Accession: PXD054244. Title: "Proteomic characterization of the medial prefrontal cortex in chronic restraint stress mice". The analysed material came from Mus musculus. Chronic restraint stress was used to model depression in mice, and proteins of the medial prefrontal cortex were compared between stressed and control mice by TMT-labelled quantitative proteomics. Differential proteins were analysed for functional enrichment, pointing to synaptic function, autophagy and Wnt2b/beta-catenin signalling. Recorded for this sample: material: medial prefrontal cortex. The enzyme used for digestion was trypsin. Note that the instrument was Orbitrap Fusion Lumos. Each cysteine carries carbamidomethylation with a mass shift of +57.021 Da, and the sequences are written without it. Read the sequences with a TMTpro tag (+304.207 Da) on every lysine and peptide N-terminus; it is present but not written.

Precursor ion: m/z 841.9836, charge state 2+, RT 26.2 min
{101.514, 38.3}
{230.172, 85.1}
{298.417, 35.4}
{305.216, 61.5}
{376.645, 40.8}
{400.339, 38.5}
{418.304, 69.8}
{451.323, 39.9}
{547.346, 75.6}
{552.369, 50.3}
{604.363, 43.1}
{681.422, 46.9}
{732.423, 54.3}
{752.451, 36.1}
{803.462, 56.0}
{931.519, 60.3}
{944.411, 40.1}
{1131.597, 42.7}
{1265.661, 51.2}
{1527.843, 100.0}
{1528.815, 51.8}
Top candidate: LEGQAQAETK
Confidence in the match: 99%
PTMs: only the fixed ones
Molecular formula: C60[13C]14H125N15[15N]4O24
Intensity explained: 62%
Cleavages seen: 9 of 9
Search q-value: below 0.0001
From protein: Pescadillo homolog (Pes1, Q9EQ61)
Precursor neutral mass: 1681.953 Da
Order not shown by the fragments: none
Fragment ions:
{101.514, 38.3} "?"
{230.172, 85.1} "?"
{298.417, 35.4} "?"
{305.216, 61.5} "intact tag"
{376.645, 40.8} "?"
{400.339, 38.5} "?"
{418.304, 69.8} "b1"
{451.323, 39.9} "y1"
{547.346, 75.6} "b2"
{552.369, 50.3} "y2"
{604.363, 43.1} "b3"
{681.422, 46.9} "y3"
{732.423, 54.3} "b4"
{752.451, 36.1} "y4"
{803.462, 56.0} "b5"
{931.519, 60.3} "b6"
{944.411, 40.1} "?"
{1131.597, 42.7} "b8"
{1265.661, 51.2} "y9"
{1527.843, 100.0} "?"
{1528.815, 51.8} "?"